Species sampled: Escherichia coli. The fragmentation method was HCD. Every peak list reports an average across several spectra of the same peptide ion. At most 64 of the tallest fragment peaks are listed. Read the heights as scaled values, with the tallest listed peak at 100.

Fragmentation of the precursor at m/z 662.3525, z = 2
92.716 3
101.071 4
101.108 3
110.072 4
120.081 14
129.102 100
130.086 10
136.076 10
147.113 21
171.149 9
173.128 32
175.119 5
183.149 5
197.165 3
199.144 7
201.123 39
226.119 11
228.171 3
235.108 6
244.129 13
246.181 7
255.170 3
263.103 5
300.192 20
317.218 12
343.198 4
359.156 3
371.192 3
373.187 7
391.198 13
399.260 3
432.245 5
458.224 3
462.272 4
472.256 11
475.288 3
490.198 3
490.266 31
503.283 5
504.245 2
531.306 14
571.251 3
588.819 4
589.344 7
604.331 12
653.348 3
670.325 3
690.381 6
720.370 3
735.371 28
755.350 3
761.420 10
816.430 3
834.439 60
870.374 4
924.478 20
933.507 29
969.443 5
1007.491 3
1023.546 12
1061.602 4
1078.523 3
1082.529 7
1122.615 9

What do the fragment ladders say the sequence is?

With a charge of 2+, the precursor at m/z 662.3525 amounts to 1322.690 Da as a neutral molecule.

y-ion ladder, read starting at the C-terminus, from H2O plus a proton (19.018):
y1 147.113: +128.095 = K
y2 246.181: +99.068 = V
y3 317.218: +71.037 = A
y4 432.245: +115.027 = D
y5 503.283: +71.038 = A
y6 604.331: +101.048 = T
y7 735.371: +131.040 = M
y8 834.439: +99.068 = V
y9 933.507: +99.068 = V
y10 1061.602: +128.095 = K
The last y ion falls 262.10 short of MH+, which corresponds to a gap, perhaps D + F, or M + M

b series | from N-terminus | start H+ (1.007):
b2 263.103: +262.096 = a gap, perhaps D + F, or M + M
b3 391.198: +128.095 = K
b4 490.266: +99.068 = V
b6 720.370: +230.104 = a gap, perhaps E + T, or M + V
b? 1007.491: +287.121 = a gap, perhaps T + W
b? 1078.523: +71.032 = A
Delta (MH+ - H2O - last b): 227.16 = a gap, perhaps K + V

Reading, N- to C-terminus: <262.096>KVVMTADAVK (unresolved stretches are given as masses).

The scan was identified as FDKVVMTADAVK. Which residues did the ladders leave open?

FD accounts for the 262.096 gap (calc. 262.095).
The whole peptide comes to 1322.690 Da, against 1322.690 measured.

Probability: 0.99
Peak labels: 147.11 y1, 246.18 y2, 317.22 y3, 432.25 y4, 503.28 y5, 604.33 y6, 735.37 y7, 834.44 y8, 933.51 y9, 1061.60 y10, 531.31 y10^2+, 588.82 y11^2+, 263.10 b2, 391.20 b3, 490.27 b4, 720.37 b6, 1007.49 b9, 504.25 b9^2+, 1078.52 b10, 129.10 y1-18, 130.09 y1-17, 228.17 y2-18, 300.19 y3-17, 816.43 y8-18, 373.19 b3-18, 472.26 b4-18, 235.11 a2, 462.27 a4, 653.35 p-18^2+, 171.15 internal VV-28, 199.14 internal VV, 244.13 internal DK, 343.20 internal DKV, 359.16 internal TADA, 101.11 imm K, 120.08 imm F